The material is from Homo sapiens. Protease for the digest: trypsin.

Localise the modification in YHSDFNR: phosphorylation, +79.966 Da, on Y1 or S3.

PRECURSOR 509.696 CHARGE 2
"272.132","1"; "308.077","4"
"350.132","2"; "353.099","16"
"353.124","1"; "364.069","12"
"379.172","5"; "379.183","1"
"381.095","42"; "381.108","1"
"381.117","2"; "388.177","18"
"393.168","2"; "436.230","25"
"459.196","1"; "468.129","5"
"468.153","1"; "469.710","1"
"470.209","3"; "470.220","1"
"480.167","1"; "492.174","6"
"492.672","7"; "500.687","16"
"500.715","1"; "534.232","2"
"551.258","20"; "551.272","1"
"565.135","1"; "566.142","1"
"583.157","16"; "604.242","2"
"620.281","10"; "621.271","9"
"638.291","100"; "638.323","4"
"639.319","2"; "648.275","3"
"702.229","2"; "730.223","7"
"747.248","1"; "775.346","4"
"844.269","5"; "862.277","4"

Looking at b2+ at 381.095, y6++ at 388.177 and y5+ at 638.291, the match is with Y1, not with S3. The answer is Y1, corresponding to Y[Phospho]HSDFNR.

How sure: 99%
Identified fragments:
ion	m/z
y5+	638.29
b2+	381.10
y3+	436.23
y4+	551.26
y6++	388.18
b4+	583.16
a2+	353.10
precursor-H2O++	500.69
y5-H2O+	620.28
b5+	730.22
b6+	844.27
y6-H2O++	379.17
b3+	468.13
y6+	775.35
y4-NH3+	534.23
int. SDF	350.13
a5+	702.23
y2-NH3+	272.13